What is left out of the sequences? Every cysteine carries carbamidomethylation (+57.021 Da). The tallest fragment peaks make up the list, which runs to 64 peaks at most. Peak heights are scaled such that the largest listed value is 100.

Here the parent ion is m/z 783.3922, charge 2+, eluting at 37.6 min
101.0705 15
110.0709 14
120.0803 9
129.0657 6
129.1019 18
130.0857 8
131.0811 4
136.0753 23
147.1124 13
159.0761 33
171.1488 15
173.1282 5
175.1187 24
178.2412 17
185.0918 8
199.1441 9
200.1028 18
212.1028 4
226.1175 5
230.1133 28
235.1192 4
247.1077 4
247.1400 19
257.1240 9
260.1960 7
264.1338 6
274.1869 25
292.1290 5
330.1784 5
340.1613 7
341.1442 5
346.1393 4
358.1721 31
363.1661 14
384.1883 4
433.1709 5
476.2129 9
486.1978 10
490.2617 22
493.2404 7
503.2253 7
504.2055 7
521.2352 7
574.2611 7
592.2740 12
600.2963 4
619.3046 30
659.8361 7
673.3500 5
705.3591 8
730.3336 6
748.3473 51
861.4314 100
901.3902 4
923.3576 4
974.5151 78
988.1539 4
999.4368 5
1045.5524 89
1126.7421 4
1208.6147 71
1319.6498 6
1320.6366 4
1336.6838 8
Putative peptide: TGAQYAILEESEVR 99%
Modified residues: none
Formula: C67H108N18O25
Theoretical neutral mass: 1564.7733 Da
Precursor mass error: -2.2 ppm
Share of listed intensity explained: 78%
Bond coverage: 11 of 13
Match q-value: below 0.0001
Precursor neutral mass: 1564.770 Da
Residues whose order the peaks leave open: T1-G2, S11-E12
Assignments: {"imm(Q)": 101.0705, "int GA": 129.0657, "a2": 131.0811, "imm(Y)": 136.0753, "b2": 159.0761, "y1": 175.1187, "int AQ": 200.1028, "b3-H2O": 212.1028, "b3": 230.1133, "int GAQ": 257.1240, "int QY-CO": 264.1338, "y2": 274.1869, "int QY": 292.1290, "a4": 330.1784, "b4-H2O": 340.1613, "b4-NH3": 341.1442, "b4": 358.1721, "int AQY": 363.1661, "y4": 490.2617, "a5": 493.2404, "b5-H2O": 503.2253, "b5-NH3": 504.2055, "b5": 521.2352, "b6-H2O": 574.2611, "b6": 592.2740, "y5": 619.3046, "y11-H2O^2+": 659.8361, "b7": 705.3591, "y6-H2O": 730.3336, "y6": 748.3473, "y7": 861.4314, "y8": 974.5151, "y9": 1045.5524, "y10": 1208.6147, "y11-NH3": 1319.6498, "y11": 1336.6838}

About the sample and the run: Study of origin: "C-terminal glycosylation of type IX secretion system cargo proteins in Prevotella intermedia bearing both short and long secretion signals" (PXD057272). Taxon: Prevotella intermedia ATCC 25611 = DSM 20706. Enzymatic digestion was performed using trypsin. Which instrument? Orbitrap Fusion Lumos.